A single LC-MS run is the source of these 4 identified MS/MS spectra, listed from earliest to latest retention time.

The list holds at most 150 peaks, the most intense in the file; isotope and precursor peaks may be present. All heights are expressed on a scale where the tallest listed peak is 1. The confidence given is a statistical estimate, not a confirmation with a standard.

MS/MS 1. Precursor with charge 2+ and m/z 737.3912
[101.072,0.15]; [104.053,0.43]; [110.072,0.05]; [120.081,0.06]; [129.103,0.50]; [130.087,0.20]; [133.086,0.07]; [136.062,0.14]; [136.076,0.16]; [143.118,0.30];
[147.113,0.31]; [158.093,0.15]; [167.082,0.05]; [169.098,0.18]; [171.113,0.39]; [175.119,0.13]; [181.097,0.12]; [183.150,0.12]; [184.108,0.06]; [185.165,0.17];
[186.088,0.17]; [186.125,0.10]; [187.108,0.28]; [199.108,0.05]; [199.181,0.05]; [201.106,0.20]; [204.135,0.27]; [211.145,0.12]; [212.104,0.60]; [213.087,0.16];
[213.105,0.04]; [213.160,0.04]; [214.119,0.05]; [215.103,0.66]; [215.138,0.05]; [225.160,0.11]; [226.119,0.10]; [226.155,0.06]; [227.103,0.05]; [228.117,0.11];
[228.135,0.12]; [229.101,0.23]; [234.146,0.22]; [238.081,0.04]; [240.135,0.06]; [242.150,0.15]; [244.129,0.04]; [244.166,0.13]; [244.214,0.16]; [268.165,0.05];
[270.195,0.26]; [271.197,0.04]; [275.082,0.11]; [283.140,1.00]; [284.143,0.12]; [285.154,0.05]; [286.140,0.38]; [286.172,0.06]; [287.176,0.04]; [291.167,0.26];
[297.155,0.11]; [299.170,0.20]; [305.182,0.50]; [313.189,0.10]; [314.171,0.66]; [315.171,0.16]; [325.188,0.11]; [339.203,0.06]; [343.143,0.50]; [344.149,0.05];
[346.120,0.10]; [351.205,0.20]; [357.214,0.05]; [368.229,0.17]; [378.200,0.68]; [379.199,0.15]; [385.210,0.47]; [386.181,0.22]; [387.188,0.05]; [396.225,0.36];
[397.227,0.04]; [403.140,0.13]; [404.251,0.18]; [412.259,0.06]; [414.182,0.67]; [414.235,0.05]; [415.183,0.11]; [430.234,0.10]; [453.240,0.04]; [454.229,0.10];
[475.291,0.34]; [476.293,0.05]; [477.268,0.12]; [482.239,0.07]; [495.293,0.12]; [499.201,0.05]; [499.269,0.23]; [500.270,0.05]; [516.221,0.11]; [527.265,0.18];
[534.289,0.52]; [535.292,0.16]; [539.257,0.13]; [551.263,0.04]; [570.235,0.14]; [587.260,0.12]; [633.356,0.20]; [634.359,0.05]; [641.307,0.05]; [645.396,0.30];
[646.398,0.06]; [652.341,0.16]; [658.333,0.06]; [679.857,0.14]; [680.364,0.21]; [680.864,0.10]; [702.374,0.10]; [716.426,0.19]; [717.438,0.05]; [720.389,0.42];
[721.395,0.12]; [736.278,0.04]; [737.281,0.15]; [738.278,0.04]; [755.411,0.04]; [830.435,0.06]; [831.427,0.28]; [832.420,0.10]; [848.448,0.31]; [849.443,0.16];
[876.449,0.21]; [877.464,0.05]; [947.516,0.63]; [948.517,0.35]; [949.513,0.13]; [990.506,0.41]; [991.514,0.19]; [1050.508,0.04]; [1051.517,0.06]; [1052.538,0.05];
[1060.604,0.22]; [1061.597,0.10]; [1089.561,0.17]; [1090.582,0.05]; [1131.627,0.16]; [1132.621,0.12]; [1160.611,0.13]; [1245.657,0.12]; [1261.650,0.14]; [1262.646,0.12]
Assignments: y1 +K 147.113, y2 +G 204.135, y3 +S 291.167, y4 +S 378.200, y5 +V 477.268, y6 +G 534.289, y7 +V 633.356, y8 +S 720.389, y9 +Q 848.448, y10 +V 947.516, y11 +I 1060.604, y12 +A 1131.627, b2 +MP 229.101, b3 +N 343.143, b4 +A 414.182, b5 +I 527.265, y1-H2O 129.103, y1-NH3 130.087, y2-H2O 186.125, y2-NH3 187.108, y8-H2O 702.374, y9-H2O 830.435, y9-NH3 831.427, a2 201.106, a5 499.269, int(SVG-H2O) 226.119, int(SVG) 244.129, int(PNA) 283.140, int(NAI) 299.170, int(PNAI) 396.225, int(AIVQ) 412.259, int(VQSV) 414.235, int(PNAIV) 495.293, Q immonium 101.072, M immonium 104.053, int(PNA) 13C 284.143, b3 13C 344.149, y4 13C 379.199, int(PNAI) 13C 397.227, b4 13C 415.183, a5 13C 500.270, y6 13C 535.292, y7 13C 634.359, y8 13C 721.395, y10 13C 948.517, y10 13C2 949.513, y12 13C 1132.621
Proposed peptide: MPNAIVQSVGVSSGK [99%]
Chemical formula: C62H108N18O21S
Precursor neutral mass: 1472.768 Da

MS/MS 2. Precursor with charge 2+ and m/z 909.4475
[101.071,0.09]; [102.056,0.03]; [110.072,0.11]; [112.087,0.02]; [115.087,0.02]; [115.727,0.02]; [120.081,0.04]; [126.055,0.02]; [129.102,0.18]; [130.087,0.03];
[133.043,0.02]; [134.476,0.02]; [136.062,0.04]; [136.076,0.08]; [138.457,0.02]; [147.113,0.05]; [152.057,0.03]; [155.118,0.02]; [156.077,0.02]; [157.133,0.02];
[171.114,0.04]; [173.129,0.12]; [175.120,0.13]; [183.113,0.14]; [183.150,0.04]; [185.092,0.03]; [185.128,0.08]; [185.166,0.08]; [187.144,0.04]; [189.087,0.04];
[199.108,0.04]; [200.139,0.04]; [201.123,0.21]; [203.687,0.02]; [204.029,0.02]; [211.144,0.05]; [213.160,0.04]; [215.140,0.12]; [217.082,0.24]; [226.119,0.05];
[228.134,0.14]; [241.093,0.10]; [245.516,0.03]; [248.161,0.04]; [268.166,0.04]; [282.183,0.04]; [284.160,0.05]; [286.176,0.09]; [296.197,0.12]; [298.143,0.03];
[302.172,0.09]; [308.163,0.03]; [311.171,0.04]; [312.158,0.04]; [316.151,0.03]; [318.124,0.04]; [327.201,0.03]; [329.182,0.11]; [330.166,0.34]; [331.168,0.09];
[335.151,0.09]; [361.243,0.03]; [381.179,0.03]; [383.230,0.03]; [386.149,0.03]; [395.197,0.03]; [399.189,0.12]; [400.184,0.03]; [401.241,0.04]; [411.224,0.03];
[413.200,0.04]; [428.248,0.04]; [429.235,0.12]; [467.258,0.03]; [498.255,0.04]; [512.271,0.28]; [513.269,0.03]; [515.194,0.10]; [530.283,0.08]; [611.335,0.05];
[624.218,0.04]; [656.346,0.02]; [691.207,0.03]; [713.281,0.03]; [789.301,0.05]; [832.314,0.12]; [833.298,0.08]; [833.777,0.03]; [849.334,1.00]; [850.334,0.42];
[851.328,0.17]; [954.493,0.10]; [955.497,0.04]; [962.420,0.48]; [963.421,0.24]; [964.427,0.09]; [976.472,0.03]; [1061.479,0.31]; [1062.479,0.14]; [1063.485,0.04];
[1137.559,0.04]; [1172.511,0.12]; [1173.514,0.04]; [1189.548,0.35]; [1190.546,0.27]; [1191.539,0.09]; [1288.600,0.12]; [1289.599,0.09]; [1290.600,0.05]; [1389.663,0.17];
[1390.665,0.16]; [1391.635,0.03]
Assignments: y1 +R 175.120, y2 +C(cam) 335.151, y4 +C(cam)E 624.218, y6 +PQ 849.334, y7 +L 962.420, y8 +V 1061.479, y9 +Q 1189.548, y11 +TV 1389.663, b2 +TD 217.082, b3 +I 330.166, b4 +V 429.235, b5 +T 530.283, y2-NH3 318.124, y6-NH3 832.314, y9-NH3 1172.511, b3-H2O 312.158, b4-H2O 411.224, b5-H2O 512.271, b6-H2O 611.335, a2 189.087, a3 302.172, a4 401.241, int(VT-CO) 173.129, int(VT-H2O) 183.113, int(LP-CO) 183.150, int(IV-CO) 185.166, int(VQ-CO) 200.139, int(VT) 201.123, int(LP) 211.144, int(IV) 213.160, int(PQ) 226.119, int(VQ) 228.134, int(TVQ-H2O) 311.171, int(VQV) 327.201, int(TVQ) 329.182, int(PQC(cam)) 386.149, int(VTVQ) 428.248, int(PQC(cam)E) 515.194, Q immonium 101.071, E immonium 102.056, R-NH3 immonium 112.087, C(cam) immonium 133.043, b3 13C 331.168, y6 13C 850.334, y7 13C 963.421, y7 13C2 964.427, y8 13C 1062.479, y8 13C2 1063.485, y9-NH3 13C 1173.514, y9 13C 1190.546, y9 13C2 1191.539, y11 13C 1390.665
Proposed peptide: TDIVTVQVLPQC(cam)EC(cam)R [99%]
Chemical formula: C75H128N22O26S2
Precursor neutral mass: 1816.880 Da

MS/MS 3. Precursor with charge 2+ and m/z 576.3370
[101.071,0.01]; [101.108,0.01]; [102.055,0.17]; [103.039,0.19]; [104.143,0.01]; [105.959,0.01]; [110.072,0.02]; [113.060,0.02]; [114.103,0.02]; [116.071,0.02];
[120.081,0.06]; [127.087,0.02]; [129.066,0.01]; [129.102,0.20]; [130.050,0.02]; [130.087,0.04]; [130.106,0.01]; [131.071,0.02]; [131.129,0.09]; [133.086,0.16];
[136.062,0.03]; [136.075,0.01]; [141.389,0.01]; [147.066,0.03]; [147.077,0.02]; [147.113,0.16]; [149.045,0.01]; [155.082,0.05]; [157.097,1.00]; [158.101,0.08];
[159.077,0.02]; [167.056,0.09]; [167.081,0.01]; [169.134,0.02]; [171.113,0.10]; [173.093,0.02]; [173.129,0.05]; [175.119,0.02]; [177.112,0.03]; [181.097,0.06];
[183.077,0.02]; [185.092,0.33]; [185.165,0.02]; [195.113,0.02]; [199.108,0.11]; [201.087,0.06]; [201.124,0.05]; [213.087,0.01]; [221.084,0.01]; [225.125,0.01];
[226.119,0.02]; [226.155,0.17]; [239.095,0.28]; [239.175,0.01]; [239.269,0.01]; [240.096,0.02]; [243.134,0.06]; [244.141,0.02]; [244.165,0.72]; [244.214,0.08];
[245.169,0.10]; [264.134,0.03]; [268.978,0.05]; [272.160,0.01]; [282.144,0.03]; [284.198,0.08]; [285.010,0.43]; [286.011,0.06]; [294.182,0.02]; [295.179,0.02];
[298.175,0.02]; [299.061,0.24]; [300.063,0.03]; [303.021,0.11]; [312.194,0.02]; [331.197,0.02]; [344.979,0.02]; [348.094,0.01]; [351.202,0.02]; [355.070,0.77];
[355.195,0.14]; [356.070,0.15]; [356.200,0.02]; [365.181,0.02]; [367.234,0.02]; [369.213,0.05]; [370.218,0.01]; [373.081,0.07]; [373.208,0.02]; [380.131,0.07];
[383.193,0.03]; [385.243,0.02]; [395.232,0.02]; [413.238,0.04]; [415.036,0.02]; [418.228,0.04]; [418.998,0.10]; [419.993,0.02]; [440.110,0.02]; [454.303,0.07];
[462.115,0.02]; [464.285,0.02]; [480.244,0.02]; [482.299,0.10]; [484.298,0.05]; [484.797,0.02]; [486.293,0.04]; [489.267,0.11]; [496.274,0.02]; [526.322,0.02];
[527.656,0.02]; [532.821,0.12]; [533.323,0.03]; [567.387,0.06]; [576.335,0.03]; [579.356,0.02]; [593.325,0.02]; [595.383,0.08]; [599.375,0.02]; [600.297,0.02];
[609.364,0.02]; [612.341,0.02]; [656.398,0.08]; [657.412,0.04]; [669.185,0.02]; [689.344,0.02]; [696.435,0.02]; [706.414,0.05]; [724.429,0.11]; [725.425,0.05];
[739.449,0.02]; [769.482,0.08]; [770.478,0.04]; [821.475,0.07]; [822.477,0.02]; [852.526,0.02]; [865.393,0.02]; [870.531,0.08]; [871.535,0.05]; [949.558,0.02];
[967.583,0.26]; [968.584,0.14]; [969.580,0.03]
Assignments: y1 +K 147.113, y2 +P 244.165, y3 +E 373.208, y4 +L 486.293, y5 +L 599.375, y6 +G 656.398, y7 +L 769.482, y7(2+) 385.243, y8 +T 870.531, y9 +P 967.583, y9(2+) 484.298, y10(2+) +P 532.821, b2 +SP 185.092, b3 +P 282.144, b4 +T 383.193, b5 +L 496.274, y1-H2O 129.102, y1-NH3 130.087, y2-H2O 226.155, y3-H2O 355.195, y8-H2O 852.526, b2-H2O 167.081, b3-H2O 264.134, b4-H2O 365.181, a2 157.097, prec(2+) 576.335, int(TLG) 272.160, int(LGL) 284.198, int(PTL-H2O) 294.182, int(PTL) 312.194, int(PTLG) 369.213, int(GLLE) 413.238, int(PTLGL) 482.299, int(PTLGLL) 595.383, K immonium 101.108, E immonium 102.055, y1-H2O 13C 130.106, a2 13C 158.101, y2 13C 245.169, y3-H2O 13C 356.200, int(PTLG) 13C 370.218, y9(2+) 13C 484.797, y10(2+) 13C 533.323, y8 13C 871.535, y9 13C 968.584, y9 13C2 969.580
Proposed peptide: SPPTLGLLEPK [99%]
Chemical formula: C53H90N12O16
Precursor neutral mass: 1150.659 Da

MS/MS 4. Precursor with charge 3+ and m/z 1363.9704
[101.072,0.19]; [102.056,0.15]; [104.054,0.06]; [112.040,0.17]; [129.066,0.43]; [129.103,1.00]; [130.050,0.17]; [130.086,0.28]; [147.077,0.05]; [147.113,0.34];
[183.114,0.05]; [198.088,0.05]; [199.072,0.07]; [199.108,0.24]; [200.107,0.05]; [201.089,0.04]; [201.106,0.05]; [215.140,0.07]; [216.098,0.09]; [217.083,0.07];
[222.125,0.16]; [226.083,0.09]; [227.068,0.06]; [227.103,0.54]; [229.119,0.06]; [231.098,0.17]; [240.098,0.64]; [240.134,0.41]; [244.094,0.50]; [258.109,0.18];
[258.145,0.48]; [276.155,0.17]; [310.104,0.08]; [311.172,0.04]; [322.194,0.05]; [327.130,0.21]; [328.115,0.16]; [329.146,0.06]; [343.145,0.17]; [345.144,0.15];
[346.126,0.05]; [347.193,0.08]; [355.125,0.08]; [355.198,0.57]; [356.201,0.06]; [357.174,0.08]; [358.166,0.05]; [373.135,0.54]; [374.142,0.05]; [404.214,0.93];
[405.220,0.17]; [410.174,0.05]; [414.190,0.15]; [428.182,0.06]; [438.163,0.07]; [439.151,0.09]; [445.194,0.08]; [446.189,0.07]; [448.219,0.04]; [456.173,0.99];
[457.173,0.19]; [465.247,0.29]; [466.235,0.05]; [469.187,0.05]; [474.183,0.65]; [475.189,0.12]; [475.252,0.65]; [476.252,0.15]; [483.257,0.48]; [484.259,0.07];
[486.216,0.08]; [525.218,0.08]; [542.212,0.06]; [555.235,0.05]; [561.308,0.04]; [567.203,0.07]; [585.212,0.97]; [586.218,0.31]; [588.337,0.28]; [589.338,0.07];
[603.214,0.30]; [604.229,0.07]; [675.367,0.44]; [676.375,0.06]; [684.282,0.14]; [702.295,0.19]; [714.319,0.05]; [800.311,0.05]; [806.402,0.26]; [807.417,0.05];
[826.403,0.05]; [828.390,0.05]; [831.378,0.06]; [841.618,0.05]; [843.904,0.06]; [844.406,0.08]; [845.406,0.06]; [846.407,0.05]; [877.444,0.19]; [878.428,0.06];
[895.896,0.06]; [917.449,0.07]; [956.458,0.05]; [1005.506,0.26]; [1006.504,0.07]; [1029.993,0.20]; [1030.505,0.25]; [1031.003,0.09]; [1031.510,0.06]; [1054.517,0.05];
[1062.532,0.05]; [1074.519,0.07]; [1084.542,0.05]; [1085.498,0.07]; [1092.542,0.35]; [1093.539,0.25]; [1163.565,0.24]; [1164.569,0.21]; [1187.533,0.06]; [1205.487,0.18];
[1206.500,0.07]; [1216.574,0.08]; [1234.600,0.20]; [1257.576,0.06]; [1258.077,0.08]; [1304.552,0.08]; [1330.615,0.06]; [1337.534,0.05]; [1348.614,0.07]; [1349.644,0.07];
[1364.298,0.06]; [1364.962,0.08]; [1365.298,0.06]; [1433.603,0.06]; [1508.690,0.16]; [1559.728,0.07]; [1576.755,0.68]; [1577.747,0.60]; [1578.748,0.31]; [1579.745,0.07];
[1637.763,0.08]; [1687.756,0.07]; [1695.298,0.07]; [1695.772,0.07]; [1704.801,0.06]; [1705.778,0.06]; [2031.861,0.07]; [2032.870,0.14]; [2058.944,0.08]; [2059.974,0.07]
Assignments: y1 +K 147.113, y2 +E 276.155, y3 +A 347.193, y4 +G 404.214, y5 +A 475.252, y6 +L 588.337, y7 +S 675.367, y8 +M 806.402, y9 +A 877.444, y11 +GA 1005.506, y12 +S 1092.542, y13 +A 1163.565, y14 +A 1234.600, y17 +PMN 1576.755, y18 +Q 1704.801, y21(2+) +PEK 1029.993, b1 +(ac)-S 130.050, b2 +Q 258.109, b3 +D 373.135, b4 +T 474.183, b5 +E 603.214, b6 +V 702.295, b10 1205.487, b11 +V 1304.552, b12 +E 1433.603, b21(2+) 1257.576, y1-H2O 129.103, y1-NH3 130.086, y2-H2O 258.145, y5-H2O(2+) 229.119, y10-NH3(2+) 466.235, y12-H2O 1074.519, y15-H2O 1330.615, y17-NH3 1559.728, y18-NH3 1687.756, y18-H2O(2+) 843.904, y18-NH3(2+) 844.406, y22-H2O(2+) 1085.498, b2-H2O 240.098, b3-H2O 355.125, b4-H2O 456.173, b5-H2O 585.212, b6-H2O 684.282, a1 102.056, a3 345.144, a4 446.189, int(GA) 129.066, int(ASG-H2O) 198.088, int(DT-H2O) 199.072, int(EP-CO) 199.108, int(AE) 201.089, int(ASG) 216.098, int(DT) 217.083, int(EP) 227.103, int(TE) 231.098, int(QD) 244.094, int(DTE-H2O) 328.115, int(AGAE) 329.146, int(PMN) 343.145, int(DTE) 346.126, int(PEK) 355.198, int(DTEV) 445.194, int(EVDM) 475.189, int(PEKQ) 483.257, int(ELNE) 486.216, Q immonium 101.072, M immonium 104.054, int(PEK) 13C 356.201, b3 13C 374.142, y4 13C 405.220, b4-H2O 13C 457.173, y5 13C 476.252, int(PEKQ) 13C 484.259, b5-H2O 13C 586.218, y6 13C 589.338, y7 13C 676.375, y11 13C 1006.504, y12 13C 1093.539, y13 13C 1164.569, b10 13C 1206.500, b21(2+) 13C 1258.077, y17 13C 1577.747, y17 13C2 1578.748, y17 13C3 1579.745
Proposed peptide: (ac)-SQDTEVDMKEVELNELEPEKQPMNAASGAAMSLAGAEK [99%]
Chemical formula: C169H277N45O66S3
Precursor neutral mass: 4088.889 Da

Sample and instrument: Sample species: Homo sapiens. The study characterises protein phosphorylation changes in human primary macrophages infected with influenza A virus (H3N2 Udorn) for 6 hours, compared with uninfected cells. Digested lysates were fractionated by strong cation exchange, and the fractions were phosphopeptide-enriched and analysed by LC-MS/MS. Conditions of this sample: material: primary macrophages; treatment: uninfected; time: 6 h; extract: phosphopeptide enrichment (iron affinity); method: Q Exactive positive DDA top10 HCD, 110 min gradient. Fragmentation was done with HCD.